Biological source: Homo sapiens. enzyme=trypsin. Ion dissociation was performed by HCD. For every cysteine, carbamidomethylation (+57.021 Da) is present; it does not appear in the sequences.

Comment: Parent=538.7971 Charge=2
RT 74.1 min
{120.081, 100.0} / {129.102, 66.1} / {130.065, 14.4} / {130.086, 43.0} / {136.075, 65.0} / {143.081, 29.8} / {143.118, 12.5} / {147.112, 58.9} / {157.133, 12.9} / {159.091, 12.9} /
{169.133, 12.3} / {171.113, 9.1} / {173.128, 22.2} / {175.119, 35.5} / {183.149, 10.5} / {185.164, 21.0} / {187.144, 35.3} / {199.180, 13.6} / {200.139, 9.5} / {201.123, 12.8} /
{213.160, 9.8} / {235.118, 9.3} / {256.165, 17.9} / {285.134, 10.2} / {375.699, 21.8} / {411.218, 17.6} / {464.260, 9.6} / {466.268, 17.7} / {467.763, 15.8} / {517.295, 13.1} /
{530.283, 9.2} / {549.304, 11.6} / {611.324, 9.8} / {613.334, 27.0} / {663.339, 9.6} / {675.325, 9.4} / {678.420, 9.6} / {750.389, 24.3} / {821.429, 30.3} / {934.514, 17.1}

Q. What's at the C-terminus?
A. That is lysine (K).

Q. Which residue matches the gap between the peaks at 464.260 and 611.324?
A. The residue mass of phenylalanine (F) is 147.068, which matches the gap of 147.064.

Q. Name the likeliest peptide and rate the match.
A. [Carbamyl]-VLAHFYGVK - 0.99

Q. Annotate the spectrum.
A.
y1	147.11
y4	466.27
y5	613.33
y6	750.39
y6++	375.70
y7	821.43
y7++	411.22
y8	934.51
y8++	467.76
b1	143.08
b2	256.17
b4	464.26
b5	611.32
y1-H2O	129.10
y1-NH3	130.09
precursor-NH3++	530.28
internal HF	285.13
imm. F	120.08
imm. Y	136.08

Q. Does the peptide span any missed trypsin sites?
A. No site was missed.

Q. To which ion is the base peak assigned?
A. Peak m/z 120.081 -> imm. F: the immonium ion of phenylalanine.

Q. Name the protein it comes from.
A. Steroid hormone receptor ERR1 (ESRRA, P11474), residues 395 to 403.

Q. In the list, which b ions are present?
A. b1, b2, b4 and b5.